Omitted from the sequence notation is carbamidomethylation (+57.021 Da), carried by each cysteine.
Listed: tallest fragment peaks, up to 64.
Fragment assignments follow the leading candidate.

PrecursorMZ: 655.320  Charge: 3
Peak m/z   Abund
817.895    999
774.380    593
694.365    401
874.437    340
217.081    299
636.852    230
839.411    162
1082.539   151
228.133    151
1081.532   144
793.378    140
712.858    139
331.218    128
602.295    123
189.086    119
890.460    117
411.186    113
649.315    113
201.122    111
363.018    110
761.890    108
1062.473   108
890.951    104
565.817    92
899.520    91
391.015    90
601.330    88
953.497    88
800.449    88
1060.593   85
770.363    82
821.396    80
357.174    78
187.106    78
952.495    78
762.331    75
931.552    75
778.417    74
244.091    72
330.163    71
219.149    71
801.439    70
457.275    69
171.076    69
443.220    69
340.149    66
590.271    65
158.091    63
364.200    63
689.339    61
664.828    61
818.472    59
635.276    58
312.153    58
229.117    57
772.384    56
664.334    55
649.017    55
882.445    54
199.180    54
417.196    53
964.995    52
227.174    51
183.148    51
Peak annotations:
y2 331.218
y11²⁺ 565.817
y12²⁺ 601.330
y13²⁺ 636.852
y14²⁺ 694.365
y15²⁺ 774.380
y16²⁺ 817.895
y17²⁺ 874.437
b2 217.081
b3 330.163
b4 417.196
y1-NH3 158.091
b3-H2O 312.153
a2 189.086
prec-H2O³⁺ 649.315
int(IL-CO) 199.180
int(LS) 201.122
int(IL) 227.174
int(LGG) 228.133
int(DL) 229.117
Proposed peptide: TDLSCDAAAATTILGGDRR
Conf.: 0.90
Mods: only the fixed ones
Matched intensity: 52%
Protein: NAC-alpha domain-containing protein 1 (NACAD, O15069)
Protein positions: 22-40
Organism: Homo sapiens

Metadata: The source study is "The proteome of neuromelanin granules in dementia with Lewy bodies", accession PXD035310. Sample species: Homo sapiens. Proteins were cut into peptides with trypsin. Acquisition: HCD on Orbitrap Fusion Lumos.